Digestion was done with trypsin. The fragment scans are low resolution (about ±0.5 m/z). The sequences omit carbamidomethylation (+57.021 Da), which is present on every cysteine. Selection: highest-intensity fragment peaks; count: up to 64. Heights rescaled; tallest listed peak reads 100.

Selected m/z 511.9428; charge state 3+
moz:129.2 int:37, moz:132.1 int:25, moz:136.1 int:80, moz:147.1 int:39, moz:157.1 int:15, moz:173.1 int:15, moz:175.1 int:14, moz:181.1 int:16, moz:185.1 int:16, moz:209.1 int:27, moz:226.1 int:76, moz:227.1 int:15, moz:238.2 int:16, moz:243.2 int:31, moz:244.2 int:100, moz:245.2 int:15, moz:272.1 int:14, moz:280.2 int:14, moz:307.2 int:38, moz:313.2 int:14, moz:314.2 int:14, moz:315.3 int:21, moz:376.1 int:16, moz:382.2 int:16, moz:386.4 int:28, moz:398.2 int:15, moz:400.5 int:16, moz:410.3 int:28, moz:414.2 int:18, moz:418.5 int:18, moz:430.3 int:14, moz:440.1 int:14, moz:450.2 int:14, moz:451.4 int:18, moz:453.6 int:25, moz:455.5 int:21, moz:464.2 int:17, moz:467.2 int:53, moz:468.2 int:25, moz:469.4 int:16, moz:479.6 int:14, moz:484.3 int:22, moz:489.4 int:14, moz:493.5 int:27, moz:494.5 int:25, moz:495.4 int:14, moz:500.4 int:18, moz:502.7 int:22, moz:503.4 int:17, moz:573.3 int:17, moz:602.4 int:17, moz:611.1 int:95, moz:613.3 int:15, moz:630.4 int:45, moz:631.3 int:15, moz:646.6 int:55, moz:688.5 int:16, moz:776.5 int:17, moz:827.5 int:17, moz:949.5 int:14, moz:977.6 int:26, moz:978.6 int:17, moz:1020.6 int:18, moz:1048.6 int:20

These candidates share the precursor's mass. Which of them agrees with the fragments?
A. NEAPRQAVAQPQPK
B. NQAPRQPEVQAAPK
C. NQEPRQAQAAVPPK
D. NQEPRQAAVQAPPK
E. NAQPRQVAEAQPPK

Candidate B, NQAPRQPEVQAAPK. Ion types: b and y; matched: 5 for A, 12 for B, 8 for C, 7 for D and 7 for E.

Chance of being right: 99%
Annotated peaks: y1 (147.1), y2 (244.2), y3 (315.3), y4 (386.4), y6 (613.3), y6(2+) (307.2), y9(2+) (484.3), y11(2+) (611.1), y12(2+) (646.6), b2 (243.2), b9 (1020.6), y1-H2O (129.2), b2-NH3 or y2-H2O (226.1)